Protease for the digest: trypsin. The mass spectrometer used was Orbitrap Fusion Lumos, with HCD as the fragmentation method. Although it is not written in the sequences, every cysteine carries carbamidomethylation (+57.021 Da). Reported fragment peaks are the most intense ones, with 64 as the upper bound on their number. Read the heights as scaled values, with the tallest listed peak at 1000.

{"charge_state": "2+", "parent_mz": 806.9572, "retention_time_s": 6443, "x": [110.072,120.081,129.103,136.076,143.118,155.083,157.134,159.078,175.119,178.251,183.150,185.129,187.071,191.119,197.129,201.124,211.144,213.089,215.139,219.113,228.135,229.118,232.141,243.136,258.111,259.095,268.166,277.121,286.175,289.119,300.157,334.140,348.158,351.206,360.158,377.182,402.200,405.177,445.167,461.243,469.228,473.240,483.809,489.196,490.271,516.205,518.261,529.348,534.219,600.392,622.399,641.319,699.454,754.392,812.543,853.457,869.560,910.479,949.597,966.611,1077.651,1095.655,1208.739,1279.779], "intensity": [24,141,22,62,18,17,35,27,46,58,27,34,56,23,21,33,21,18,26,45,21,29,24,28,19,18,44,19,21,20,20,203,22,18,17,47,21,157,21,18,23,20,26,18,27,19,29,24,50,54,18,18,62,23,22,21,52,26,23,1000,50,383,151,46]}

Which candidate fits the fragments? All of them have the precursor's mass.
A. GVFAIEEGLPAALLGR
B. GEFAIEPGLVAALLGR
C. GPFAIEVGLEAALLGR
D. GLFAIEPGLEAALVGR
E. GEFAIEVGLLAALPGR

Option B. Matched b and y ions per candidate: 4 for A, 15 for B, 5 for C, 2 for D and 11 for E.

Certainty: confident
Peak annotations: F immonium (120.081), int. PG (155.083), int. AI-CO (157.134), a2 (159.078), y1 (175.119), int. AI (185.129), b2 (187.071), int. FA-CO (191.119), int. IE-CO (215.139), int. FA (219.113), y2 (232.141), int. IE (243.136), int. PGL (268.166), int. EF (277.121), b3 (334.140), int. EFA (348.158), a4 (377.182), b4 (405.177), int. EFAI (461.243), y10^2 (483.809), b5 (518.261), y5 (529.348), y7 (699.454), y8 (812.543), y9 (869.560), y10 (966.611), y11-H2O (1077.651), y11 (1095.655), y12 (1208.739), y13 (1279.779)